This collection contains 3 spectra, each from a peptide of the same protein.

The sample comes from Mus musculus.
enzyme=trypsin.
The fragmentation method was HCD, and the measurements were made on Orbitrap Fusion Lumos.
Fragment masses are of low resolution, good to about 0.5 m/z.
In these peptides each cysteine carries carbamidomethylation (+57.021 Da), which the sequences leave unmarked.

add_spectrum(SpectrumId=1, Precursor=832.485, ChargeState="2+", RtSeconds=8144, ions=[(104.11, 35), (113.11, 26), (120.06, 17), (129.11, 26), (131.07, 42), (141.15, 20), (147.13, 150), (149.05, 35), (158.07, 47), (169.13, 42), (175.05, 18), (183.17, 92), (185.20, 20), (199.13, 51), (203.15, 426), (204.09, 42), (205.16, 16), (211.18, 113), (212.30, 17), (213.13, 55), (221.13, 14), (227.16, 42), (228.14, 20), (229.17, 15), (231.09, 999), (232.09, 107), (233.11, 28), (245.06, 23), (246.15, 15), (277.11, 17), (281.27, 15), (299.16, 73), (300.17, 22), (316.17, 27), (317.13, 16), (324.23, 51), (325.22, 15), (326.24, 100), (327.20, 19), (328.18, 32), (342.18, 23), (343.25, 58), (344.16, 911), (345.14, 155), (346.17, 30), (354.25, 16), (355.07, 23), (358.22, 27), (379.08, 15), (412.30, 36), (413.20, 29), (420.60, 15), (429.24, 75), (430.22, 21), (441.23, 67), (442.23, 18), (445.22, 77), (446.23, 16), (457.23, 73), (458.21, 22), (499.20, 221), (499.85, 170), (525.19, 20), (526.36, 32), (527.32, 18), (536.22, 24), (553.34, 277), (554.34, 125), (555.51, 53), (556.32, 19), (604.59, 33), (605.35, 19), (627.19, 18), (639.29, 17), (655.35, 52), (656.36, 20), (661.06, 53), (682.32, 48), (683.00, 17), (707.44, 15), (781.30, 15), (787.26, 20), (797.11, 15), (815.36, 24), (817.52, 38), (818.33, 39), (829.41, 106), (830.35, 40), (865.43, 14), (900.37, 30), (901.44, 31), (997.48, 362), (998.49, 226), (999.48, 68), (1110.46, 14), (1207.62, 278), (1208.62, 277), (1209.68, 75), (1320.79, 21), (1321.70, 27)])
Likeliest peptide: MVLLPLPAFEPLPAR [0.99]
Peak assignments:
mz,ion
120.06,immonium F
158.07,y1-NH3+
175.05,y1+
203.15,a2+
213.13,b2-H2O+
231.09,b2+
316.17,a3+
326.24,b3-H2O+
343.25,y3+
344.16,b3+
429.24,a4+
457.23,b4+
458.21,b4+ 13C
499.20,y9++
526.36,a5+
553.34,y5+
682.32,y6+
817.52,b8-H2O+
829.41,y7+
830.35,y7+ 13C
900.37,y8+
997.48,y9+
998.49,y9+ 13C
1207.62,y11+
1320.79,y12+
1321.70,b12+

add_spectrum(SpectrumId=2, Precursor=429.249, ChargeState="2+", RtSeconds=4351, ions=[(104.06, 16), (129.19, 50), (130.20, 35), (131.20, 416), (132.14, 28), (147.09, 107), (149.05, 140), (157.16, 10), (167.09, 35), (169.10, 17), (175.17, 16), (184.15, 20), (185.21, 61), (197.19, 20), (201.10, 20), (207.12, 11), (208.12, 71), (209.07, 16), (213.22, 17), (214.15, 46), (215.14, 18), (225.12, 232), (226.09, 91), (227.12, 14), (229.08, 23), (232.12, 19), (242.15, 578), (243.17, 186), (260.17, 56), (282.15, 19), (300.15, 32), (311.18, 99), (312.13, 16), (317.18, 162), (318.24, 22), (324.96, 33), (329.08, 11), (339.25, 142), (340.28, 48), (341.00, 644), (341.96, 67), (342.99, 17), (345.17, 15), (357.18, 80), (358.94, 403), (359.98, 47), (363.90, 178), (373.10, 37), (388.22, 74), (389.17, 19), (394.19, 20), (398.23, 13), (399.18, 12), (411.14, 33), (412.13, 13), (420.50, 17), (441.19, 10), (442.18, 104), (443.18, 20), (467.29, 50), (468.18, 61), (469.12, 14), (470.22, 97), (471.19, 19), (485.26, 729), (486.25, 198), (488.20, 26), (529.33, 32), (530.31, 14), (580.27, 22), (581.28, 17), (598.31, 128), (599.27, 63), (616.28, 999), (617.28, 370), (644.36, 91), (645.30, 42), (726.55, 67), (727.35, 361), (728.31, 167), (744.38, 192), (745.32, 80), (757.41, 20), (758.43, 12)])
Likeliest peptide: LQMPAGLK [0.99]
Peak assignments:
mz,ion
147.09,y1+
214.15,a2+
225.12,b2-NH3+
242.15,b2+
260.17,y2+
300.15,y3-NH3+
317.18,y3+
373.10,b3+
388.22,y4+
389.17,y4+ 13C
442.18,a4+
467.29,y5-H2O+
468.18,y5-NH3+
469.12,y5-NH3+ 13C
470.22,b4+
471.19,b4+ 13C
485.26,y5+
486.25,y5+ 13C
580.27,b6-H2O+
598.31,b6+
616.28,y6+
617.28,y6+ 13C
727.35,y7-NH3+
728.31,y7-NH3+ 13C
744.38,y7+
745.32,y7+ 13C

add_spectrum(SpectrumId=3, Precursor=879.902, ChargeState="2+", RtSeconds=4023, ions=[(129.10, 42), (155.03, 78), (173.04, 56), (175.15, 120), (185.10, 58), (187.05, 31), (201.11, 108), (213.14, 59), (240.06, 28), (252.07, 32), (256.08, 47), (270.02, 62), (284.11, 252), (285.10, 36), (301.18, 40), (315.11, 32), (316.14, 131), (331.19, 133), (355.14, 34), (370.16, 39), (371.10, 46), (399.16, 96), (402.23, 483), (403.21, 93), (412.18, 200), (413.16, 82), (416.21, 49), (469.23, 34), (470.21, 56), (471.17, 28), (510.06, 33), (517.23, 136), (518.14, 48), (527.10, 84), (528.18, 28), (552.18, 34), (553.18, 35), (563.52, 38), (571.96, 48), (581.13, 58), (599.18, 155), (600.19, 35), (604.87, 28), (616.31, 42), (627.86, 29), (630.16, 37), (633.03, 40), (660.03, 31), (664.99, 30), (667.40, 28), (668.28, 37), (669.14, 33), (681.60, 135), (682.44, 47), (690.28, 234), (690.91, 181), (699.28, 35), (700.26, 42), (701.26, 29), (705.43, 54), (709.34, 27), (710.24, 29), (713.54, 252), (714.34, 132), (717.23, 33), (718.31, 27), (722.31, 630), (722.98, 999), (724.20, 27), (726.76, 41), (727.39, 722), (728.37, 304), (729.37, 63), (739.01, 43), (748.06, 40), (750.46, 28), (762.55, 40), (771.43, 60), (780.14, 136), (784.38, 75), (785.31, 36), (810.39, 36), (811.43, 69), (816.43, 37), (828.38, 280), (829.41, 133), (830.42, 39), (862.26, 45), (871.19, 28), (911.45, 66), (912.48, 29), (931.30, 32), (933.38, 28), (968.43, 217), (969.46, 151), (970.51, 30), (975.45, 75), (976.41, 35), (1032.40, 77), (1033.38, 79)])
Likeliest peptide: AEDPGEQGM[+15.9949]TPLDAGVR [0.99]
Peak assignments:
mz,ion
173.04,a2+
175.15,y1+
201.11,b2+
316.14,b3+
331.19,y3+
402.23,y4+
403.21,y4+ 13C
413.16,b4+
470.21,b5+
517.23,y5+
518.14,y5+ 13C
599.18,b6+
600.19,b6+ 13C
699.28,a7+
710.24,b7-NH3+
713.54,y14-H2O++
722.31,y14++
727.39,y7+
728.37,y7+ 13C
780.14,y15++
784.38,b8+
785.31,b8+ 13C
810.39,y8-H2O+
811.43,y8-NH3+
828.38,y8+
829.41,y8+ 13C
931.30,b9+
975.45,y9+
976.41,y9+ 13C
1032.40,b10+

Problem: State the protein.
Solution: SPOC domain-containing protein 1 (Spocd1, B1ASB6).

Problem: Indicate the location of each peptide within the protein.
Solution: AEDPGEQGMTPLDAGVR (395-411), LQMPAGLK (672-679), MVLLPLPAFEPLPAR (787-801).

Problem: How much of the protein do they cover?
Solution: The protein has 1015 residues and they cover 40 of them (4%).